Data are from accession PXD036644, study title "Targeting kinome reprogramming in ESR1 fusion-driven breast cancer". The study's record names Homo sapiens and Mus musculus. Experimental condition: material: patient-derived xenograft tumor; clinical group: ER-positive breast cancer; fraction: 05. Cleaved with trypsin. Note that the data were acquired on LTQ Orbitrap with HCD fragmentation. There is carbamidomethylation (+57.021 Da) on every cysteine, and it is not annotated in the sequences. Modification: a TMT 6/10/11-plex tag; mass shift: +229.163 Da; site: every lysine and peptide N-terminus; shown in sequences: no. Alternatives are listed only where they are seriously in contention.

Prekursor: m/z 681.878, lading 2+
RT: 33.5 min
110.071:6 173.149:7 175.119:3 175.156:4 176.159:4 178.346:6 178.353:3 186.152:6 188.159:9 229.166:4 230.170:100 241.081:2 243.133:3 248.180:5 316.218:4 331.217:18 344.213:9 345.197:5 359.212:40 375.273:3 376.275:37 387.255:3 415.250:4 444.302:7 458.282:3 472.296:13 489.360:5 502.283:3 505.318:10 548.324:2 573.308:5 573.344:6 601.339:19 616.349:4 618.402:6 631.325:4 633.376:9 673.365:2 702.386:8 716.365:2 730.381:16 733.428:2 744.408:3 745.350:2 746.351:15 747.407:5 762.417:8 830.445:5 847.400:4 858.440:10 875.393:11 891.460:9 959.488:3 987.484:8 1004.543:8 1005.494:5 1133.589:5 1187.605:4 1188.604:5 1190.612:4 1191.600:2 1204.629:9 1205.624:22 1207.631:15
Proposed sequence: ELEEQEK
Estimated probability: 70%
Competing matches: EIEEQEK, probability 25%
Mass alone cannot separate the I and L versions.
Annotation, taking the likeliest candidate: cleaved tag at 230.170 | a1 at 331.217 | b1 at 359.212 | y1 at 376.275 | a2 at 444.302 | b2 at 472.296 | y2 at 505.318 | a3 at 573.344 | b3 at 601.339 | y3-NH3 at 616.349 | y3 at 633.376 | precursor-NH3++ at 673.365 | a4 at 702.386 | b4 at 730.381 | y4-H2O at 744.408 | y4 at 762.417 | a5 at 830.445 | b5 at 858.440 | y5 at 891.460 | a6 at 959.488 | b6 at 987.484 | y6 at 1004.543
Likely also present: NASEDEIK, 2+, precursor 682.37. Ions: b2 at 415.250 | y2 at 489.360 | b3 at 502.283 | y3 at 618.402 | b4 at 631.325 | y4 at 733.428 | b5 at 746.351 | b6 at 875.393